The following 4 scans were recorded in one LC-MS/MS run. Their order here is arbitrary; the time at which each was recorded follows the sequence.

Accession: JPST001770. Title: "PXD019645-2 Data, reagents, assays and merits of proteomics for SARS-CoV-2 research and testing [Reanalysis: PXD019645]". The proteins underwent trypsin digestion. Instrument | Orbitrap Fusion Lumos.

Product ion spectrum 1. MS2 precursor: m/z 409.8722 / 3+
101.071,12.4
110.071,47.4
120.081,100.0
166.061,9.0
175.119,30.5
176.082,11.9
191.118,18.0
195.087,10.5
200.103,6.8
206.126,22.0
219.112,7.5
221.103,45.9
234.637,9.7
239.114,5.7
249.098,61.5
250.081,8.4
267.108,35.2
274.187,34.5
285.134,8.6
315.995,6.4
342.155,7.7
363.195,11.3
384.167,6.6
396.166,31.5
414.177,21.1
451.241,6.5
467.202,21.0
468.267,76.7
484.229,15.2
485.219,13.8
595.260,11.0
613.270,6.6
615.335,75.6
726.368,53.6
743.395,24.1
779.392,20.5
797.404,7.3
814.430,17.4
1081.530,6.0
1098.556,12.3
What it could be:
#1 EHFAQFGHVR 99%
Fragment assignments:
  175.12 y1
  274.19 y2
  206.13 y3++
  468.27 y4
  234.64 y4++
  615.34 y5
  743.40 y6
  814.43 y7
  1098.56 y9
  267.11 b2
  414.18 b3
  485.22 b4
  613.27 b5
  451.24 y4-NH3
  726.37 y6-NH3
  797.40 y7-NH3
  1081.53 y9-NH3
  249.10 b2-H2O
  396.17 b3-H2O
  467.20 b4-H2O
  595.26 b5-H2O
  239.11 a2
  191.12 internal FA-CO
  195.09 internal GH
  200.10 internal AQ
  219.11 internal FA
  285.13 internal HF
  342.16 internal FGH
  484.23 internal HFAQ
  101.07 immonium Q
  110.07 immonium H
  120.08 immonium F
RT: 5.4 min

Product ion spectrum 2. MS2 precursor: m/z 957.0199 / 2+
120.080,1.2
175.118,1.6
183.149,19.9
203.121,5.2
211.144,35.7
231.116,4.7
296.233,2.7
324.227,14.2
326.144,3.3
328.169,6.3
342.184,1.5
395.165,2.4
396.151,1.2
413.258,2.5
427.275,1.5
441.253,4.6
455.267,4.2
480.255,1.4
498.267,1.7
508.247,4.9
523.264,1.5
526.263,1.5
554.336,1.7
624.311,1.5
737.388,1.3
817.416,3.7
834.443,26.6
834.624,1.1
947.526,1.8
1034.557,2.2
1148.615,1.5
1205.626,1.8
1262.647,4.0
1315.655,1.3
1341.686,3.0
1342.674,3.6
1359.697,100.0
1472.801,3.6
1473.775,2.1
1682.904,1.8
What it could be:
#1 MVPIIPGGNSIPLTFSNR 99%
Fragment assignments:
  175.12 y1
  523.26 y4
  624.31 y5
  737.39 y6
  834.44 y7
  947.53 y8
  1034.56 y9
  1148.62 y10
  1205.63 y11
  1262.65 y12
  1359.70 y13
  1472.80 y14
  1682.90 y16
  231.12 b2
  328.17 b3
  441.25 b4
  554.34 b5
  817.42 y7-NH3
  1341.69 y13-H2O
  1342.67 y13-NH3
  203.12 a2
  413.26 a4
  183.15 internal PI-CO
  211.14 internal PI
  324.23 internal PII
  326.14 internal PGGN
  526.26 internal PGGNSI
  120.08 immonium F
RT: 15.5 min

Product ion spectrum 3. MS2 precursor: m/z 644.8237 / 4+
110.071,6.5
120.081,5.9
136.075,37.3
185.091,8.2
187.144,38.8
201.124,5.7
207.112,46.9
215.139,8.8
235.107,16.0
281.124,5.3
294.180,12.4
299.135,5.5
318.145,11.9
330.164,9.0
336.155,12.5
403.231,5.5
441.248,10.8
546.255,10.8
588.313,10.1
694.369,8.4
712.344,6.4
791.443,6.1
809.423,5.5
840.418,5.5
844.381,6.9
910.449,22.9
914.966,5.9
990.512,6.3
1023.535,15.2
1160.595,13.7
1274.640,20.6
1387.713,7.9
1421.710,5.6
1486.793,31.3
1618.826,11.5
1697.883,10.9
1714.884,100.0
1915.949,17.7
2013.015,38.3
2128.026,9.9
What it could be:
#1 AYTIDPSNPMVLNHLANHFFFK 99%
Fragment assignments:
  294.18 y2
  441.25 y3
  588.31 y4
  910.45 y7
  1023.54 y8
  1160.60 y9
  1274.64 y10
  1387.71 y11
  694.37 y11++
  1486.79 y12
  809.42 y13++
  1714.88 y14
  914.97 y15++
  1915.95 y16
  2013.02 y17
  2128.03 y18
  235.11 b2
  336.16 b3
  1697.88 y14-NH3
  318.15 b3-H2O
  546.26 b5-H2O
  844.38 b8-H2O
  207.11 a2
  185.09 internal PS
  187.14 internal TI-CO
  215.14 internal TI
  281.12 internal PSN-H2O
  299.14 internal PSN
  330.16 internal TID
  110.07 immonium H
  120.08 immonium F
  136.08 immonium Y
RT: 14.4 min

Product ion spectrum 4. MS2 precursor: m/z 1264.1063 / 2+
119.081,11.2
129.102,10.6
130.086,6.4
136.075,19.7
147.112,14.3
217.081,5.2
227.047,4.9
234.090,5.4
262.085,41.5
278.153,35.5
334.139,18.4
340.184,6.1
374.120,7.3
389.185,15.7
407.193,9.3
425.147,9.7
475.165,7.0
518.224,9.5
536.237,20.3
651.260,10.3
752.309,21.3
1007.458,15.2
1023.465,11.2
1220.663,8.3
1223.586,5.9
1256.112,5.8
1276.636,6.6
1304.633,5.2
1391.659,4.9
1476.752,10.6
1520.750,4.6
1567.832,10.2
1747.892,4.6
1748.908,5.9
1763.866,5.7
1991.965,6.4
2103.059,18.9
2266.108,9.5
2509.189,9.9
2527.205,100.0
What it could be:
#1 TC(cam)YPLESRPSLSLGTITDEEMK 99%
Fragment assignments:
  147.11 y1
  278.15 y2
  407.19 y3
  536.24 y4
  651.26 y5
  752.31 y6
  1023.47 y9
  1223.59 y11
  1520.75 y14
  1763.87 y16
  2103.06 y19
  2266.11 y20
  262.09 b2
  425.15 b3
  1007.46 b8
  1304.63 b11
  1391.66 b12
  1991.97 b18
  129.10 y1-H2O
  130.09 y1-NH3
  389.19 y3-H2O
  518.22 y4-H2O
  234.09 a2
  1276.64 a11
  2527.21 p
  217.08 internal ES
  340.18 internal PLE
  374.12 internal DEE
  475.17 internal TDEE
  136.08 immonium Y
RT: 12.3 min